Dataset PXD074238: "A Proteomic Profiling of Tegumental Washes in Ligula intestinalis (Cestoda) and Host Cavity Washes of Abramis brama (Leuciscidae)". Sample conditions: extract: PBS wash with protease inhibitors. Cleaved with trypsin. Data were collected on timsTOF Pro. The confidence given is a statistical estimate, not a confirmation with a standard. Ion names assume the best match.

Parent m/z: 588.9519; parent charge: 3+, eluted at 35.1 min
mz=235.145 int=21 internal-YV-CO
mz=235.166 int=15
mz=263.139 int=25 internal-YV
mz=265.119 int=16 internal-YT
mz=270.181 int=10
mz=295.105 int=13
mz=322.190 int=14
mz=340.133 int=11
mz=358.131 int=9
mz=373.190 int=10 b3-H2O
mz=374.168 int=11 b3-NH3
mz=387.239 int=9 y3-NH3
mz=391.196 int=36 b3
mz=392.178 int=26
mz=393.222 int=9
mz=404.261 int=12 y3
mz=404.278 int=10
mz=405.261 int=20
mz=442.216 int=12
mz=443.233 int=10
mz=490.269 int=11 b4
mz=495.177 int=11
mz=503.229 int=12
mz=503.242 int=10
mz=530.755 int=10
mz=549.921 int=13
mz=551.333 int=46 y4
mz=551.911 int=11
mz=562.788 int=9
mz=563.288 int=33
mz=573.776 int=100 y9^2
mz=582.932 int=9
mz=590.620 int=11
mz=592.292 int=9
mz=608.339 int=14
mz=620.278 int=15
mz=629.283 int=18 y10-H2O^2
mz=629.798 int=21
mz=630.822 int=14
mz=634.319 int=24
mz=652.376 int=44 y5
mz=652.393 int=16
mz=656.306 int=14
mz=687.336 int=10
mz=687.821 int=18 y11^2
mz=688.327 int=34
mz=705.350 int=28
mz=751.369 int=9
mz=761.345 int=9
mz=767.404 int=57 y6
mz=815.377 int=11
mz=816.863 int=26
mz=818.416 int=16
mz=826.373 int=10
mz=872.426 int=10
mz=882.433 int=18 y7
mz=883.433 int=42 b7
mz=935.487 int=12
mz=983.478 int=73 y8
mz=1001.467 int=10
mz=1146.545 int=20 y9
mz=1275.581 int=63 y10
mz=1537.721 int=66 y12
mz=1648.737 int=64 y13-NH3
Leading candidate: VQYVEYTDDTFTKR
Assignment confidence: 0.99
PTMs: none
Chemical formula: C79H117N19O27
Theoretical neutral mass: 1763.8366 Da
Precursor error: -1.6 ppm
Observed mass: 1763.834 Da
Order taken from the database: V1-Q2, T12-R14